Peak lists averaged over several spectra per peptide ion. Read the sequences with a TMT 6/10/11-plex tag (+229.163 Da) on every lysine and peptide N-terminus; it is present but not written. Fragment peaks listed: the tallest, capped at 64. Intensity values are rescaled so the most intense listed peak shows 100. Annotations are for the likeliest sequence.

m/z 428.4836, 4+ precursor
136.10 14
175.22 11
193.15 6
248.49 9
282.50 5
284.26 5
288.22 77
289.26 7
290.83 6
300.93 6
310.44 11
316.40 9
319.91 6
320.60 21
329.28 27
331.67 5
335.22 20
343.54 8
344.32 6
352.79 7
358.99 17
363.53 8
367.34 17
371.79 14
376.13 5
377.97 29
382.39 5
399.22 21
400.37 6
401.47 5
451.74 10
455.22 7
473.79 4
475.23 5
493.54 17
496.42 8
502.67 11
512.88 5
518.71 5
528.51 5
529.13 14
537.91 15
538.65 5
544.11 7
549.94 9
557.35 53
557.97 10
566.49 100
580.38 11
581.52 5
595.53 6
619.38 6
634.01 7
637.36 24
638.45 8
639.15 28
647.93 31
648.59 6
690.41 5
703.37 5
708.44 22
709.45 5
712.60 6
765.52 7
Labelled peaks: imm(Y) at 136.10 | y1 at 175.22 | y2 at 288.22 | b6+++ at 316.40 | y9+++ or b7+++ at 335.22 | b1 at 367.34 | b6++ at 473.79 | b7-H2O++ or y9-H2O++ at 493.54 | b2 at 496.42 | b7++ or y9++ at 502.67 | b8++ at 537.91 | y10-H2O++ at 549.94 | b9-H2O++ at 557.35 | b9++ at 566.49 | y4 at 580.38 | y4 M+1 at 581.52 | b3 at 595.53 | y5-H2O at 619.38 | y5 at 637.36 | y5 M+1 at 638.45 | b10-H2O++ at 639.15 | b10++ at 647.93 | y6 or b4 at 708.44 | b11++ at 712.60 | y7 at 765.52
Interpretation: HEVLHTGAGYEIR
Est. probability: 0.99
Other possibilities: n/a
PTMs: only the fixed ones; Chemical formula: C73[13C]4H120N21[15N]O22; Theoretical neutral mass: 1709.9052 Da; Backbone bonds with an ion: 9 of 12; Order not fixed by the main ion series: L4-T6, G7-A8

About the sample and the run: Sample species: Zea mays. Acquired with CID fragmentation. Fragment tolerance: 0.5 m/z.